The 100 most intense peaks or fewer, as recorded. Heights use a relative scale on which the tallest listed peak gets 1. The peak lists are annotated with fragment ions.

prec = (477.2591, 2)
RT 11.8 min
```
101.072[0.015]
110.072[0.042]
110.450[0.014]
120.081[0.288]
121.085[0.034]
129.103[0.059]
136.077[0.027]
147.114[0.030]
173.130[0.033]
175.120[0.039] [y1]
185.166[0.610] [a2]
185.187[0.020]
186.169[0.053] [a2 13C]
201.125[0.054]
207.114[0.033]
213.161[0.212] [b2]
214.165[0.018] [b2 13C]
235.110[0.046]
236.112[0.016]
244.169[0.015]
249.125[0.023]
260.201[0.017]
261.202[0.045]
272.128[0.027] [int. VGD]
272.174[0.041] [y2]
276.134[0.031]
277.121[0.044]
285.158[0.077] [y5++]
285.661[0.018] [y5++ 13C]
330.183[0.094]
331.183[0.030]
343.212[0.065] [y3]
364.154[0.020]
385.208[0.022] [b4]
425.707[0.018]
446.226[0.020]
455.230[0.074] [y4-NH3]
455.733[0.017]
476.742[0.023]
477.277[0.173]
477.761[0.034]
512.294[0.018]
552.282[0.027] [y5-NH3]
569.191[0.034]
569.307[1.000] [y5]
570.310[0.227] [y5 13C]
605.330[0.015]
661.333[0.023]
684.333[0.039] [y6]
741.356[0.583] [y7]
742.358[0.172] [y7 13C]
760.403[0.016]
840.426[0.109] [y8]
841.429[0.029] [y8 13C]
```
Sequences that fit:
- LVGDPEAPR (firm, 99%)
PTMs: none | Calculated monoisotopic mass: 952.4978 Da | Error: +6.1 ppm | Intensity explained: 71% | Cleavages seen: 7 of 8 | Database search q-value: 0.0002 | From protein: DUF1722 domain-containing protein (C3Y92_13615, A0A4P6HME1) | Observed mass: 952.504 Da

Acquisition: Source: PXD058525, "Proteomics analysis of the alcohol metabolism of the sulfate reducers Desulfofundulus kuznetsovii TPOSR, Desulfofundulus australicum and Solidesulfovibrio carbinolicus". Sample details: material: cells; genotype: wild type; treatment: electron donor: ethanol; dose: 20 mM; medium: sulfate basal medium with cobalt and vitamin B12; time: mid-exponential phase. Protease used: trypsin. Mass spectrometer: Orbitrap Exploris 480. Fragmentation method: HCD.